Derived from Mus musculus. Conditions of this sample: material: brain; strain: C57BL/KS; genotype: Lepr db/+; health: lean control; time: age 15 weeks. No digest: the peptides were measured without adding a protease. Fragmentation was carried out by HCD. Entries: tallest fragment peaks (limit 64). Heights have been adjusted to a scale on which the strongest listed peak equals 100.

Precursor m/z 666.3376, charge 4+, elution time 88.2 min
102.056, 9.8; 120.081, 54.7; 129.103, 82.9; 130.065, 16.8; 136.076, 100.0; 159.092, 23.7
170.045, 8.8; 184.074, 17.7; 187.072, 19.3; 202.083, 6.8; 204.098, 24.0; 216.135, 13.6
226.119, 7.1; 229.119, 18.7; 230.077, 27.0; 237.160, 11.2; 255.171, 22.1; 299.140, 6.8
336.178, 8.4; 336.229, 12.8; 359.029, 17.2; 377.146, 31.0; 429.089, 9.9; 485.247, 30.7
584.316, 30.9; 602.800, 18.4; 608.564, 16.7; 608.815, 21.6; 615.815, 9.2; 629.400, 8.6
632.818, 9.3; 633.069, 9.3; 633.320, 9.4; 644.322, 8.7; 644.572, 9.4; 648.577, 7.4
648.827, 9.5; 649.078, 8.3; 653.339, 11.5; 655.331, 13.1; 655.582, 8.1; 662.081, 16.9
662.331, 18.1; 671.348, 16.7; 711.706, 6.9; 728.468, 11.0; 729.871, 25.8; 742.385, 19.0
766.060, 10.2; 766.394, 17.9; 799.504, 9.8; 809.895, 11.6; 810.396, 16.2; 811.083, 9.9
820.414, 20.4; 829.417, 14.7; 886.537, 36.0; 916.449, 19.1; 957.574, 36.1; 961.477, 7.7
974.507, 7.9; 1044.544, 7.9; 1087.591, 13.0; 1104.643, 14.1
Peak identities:
204.098 y2 +NA
602.800 y9++
809.895 y12++ +WLD
485.247 b5
584.316 b6 +V
671.348 b7 +S
336.178 b7++
742.385 b8 +A
829.417 b9 +S
916.449 b10 +S
1044.544 b11 +K
615.815 b12++ +W
729.871 b14++ +LD
711.706 b19+++
766.060 b20+++ +Y
820.414 b21+++ +Y
187.072 y2-NH3
653.339 b7-H2O
662.081 precursor-NH3++++
216.135 int. SK
229.119 int. LD
120.081 imm F
136.076 imm Y
159.092 imm W
662.331 precursor-NH3++++ iso1
766.394 b20+++ iso1
810.396 y12++ iso1
Top hit: [Acetyl]-AGRSAVSASSKWLDGFRKWYYNA (0.99)
PTMs: acetylation on the N-terminus
Elemental formula: C122H176N34O34
Theoretical neutral mass: 2661.3088 Da
Share of listed intensity explained: 51%
Backbone bonds with an ion: 12 of 22
Source protein: Cytochrome b-c1 complex subunit 7 (Uqcrb, Q9D855)
Taxon: Mus musculus
Residues whose order the peaks leave open: A1-A5, L13-D14, G15-W19, N22-A23